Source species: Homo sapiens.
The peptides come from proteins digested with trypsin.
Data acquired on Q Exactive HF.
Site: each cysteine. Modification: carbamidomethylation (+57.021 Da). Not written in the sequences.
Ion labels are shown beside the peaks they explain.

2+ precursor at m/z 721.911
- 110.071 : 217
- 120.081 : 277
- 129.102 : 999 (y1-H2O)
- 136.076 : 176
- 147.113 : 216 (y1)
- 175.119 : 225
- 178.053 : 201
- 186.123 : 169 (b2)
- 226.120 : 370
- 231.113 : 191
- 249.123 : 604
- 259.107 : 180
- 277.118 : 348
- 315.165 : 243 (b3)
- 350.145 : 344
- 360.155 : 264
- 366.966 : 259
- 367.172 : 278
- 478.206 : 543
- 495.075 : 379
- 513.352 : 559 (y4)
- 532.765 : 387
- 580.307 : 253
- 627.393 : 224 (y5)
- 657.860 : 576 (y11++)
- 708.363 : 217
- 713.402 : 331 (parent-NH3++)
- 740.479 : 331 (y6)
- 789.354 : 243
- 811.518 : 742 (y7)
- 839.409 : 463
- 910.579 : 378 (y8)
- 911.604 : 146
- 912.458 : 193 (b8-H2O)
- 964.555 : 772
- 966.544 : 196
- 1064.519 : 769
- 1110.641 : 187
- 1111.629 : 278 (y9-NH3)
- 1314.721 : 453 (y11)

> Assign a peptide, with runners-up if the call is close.
KGEW[Dioxidation]VALNPLRK [fairly confident, 90%]

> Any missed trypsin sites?
2 (after K1 and R11).

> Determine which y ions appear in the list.
y1, y4, y5, y6, y7, y8 and y11.

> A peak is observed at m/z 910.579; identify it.
Peak at m/z 910.579, assigned y8: the last 8 residues (VALNPLRK), charge 1+.

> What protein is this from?
Complement factor H (CFH, P08603), residues 68 to 79.